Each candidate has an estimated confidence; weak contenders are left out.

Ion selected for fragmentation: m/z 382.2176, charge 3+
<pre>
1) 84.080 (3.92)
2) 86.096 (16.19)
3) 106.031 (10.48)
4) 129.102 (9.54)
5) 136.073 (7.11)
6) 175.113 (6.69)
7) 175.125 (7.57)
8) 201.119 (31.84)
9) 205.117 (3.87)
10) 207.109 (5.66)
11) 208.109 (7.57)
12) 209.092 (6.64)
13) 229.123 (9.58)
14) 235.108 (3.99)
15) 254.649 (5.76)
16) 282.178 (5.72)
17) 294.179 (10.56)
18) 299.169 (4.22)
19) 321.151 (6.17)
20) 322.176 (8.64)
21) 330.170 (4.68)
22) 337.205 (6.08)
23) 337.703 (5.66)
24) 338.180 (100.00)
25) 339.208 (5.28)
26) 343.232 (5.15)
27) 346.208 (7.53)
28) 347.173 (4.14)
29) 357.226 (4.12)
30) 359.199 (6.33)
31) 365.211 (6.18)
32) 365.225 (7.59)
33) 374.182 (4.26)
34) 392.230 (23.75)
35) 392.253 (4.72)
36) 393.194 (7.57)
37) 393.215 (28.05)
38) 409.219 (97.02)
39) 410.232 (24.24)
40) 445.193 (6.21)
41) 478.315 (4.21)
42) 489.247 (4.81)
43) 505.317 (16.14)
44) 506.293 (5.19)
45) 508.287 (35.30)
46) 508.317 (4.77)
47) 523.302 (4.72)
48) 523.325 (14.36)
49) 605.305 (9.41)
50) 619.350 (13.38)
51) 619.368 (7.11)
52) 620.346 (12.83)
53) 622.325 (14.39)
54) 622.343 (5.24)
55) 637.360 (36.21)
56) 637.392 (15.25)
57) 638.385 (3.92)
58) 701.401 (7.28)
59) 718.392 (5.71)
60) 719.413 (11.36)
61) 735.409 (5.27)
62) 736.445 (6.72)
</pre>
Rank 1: QPLALNVAYR
Confidence in the match: 99%
Modifications: none
Calculated monoisotopic mass: 1143.6400 Da
Error: -7.9 ppm
Explained intensity: 69%
Bonds covered: 6 of 9
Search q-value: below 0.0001
Source protein: Interleukin enhancer-binding factor 2 (ILF2, Q12905)
Neutral mass: 1143.631 Da
Assignments:
338.180	y_2+
409.219	y_3+
637.360	b_6+
508.287	y_4+
393.215	b_4-NH3+
410.232	b_4+
392.230	b_4-H2O+
86.096	immonium L/I
505.317	b_5-H2O+
622.325	y_5+
523.325	b_5+
619.350	b_6-H2O+
620.346	b_6-NH3+
719.413	b_7-NH3+
605.305	y_5-NH3+
322.176	b_3-NH3+
208.109	b_2-H2O+
136.073	immonium Y
736.445	b_7+
209.092	b_2-NH3+
321.151	y_2-NH3+
254.649	y_4++
718.392	y_6-NH3+
339.208	b_3+
735.409	y_6+
506.293	b_5-NH3+
299.169	internal ALN
235.108	internal AY
205.117	y_3++

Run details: This sample is of Homo sapiens origin. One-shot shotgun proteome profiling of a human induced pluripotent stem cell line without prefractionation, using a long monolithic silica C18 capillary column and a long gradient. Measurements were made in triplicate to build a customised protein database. Sample conditions: strain: 201B7 induced pluripotent stem cell line (passage 32); material: cell lysate tryptic digest. The proteins underwent trypsin digestion. Measurements were performed with TripleTOF 5600 as the instrument.